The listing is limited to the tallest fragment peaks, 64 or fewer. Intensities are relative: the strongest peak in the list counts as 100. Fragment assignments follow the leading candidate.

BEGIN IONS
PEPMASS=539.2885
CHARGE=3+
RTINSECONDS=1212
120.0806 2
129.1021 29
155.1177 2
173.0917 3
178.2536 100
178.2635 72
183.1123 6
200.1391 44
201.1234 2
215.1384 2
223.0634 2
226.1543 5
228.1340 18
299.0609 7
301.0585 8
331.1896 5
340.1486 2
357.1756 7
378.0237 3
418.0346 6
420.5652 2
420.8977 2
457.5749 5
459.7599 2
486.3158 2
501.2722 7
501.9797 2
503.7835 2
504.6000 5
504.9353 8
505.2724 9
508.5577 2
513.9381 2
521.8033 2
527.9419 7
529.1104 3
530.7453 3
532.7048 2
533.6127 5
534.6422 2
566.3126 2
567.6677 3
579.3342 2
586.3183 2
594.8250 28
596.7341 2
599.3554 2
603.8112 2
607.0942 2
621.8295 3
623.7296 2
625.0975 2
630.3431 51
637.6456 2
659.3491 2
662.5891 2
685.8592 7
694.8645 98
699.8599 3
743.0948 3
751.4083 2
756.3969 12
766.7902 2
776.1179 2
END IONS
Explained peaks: 331.1896 -> y6++, 459.7599 -> y8++ +KE, 566.3126 -> y10++ +NV, 594.8250 -> y11++ +G, 630.3431 -> y12++ +A, 420.5652 -> y12+++, 694.8645 -> y13++ +E, 751.4083 -> y14++ +L, 501.2722 -> y14+++, 228.1340 -> b2 +NL, 357.1756 -> b3 +E, 685.8592 -> b13++, 586.3183 -> y11-NH3++, 621.8295 -> y12-NH3++, 340.1486 -> b3-NH3, 200.1391 -> a2, 533.6127 -> parent-NH3+++, 420.8977 -> y12+++ isotope
Assignment: NLEAGNVKETRASRA [near certain, 99%]
Mods: none
Formula: C65H114N24O24
Matched intensity: 45%
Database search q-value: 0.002
Species: Homo sapiens
Observed mass: 1614.844 Da
Order taken from the database: N6-V7, K8-E9, T10-S13, R14-A15

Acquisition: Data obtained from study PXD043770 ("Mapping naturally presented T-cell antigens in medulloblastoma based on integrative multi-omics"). Organism: Homo sapiens. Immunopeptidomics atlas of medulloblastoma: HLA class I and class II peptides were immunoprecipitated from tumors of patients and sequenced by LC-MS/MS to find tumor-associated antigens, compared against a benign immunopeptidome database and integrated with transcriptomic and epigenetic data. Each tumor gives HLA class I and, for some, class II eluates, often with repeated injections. Sample conditions: material: brain tumor tissue; clinical group: medulloblastoma; extract: HLA class II immunoprecipitation (Tü39 and L243). Enzyme: none (no digestion step). Acquisition: HCD on Orbitrap Fusion Lumos.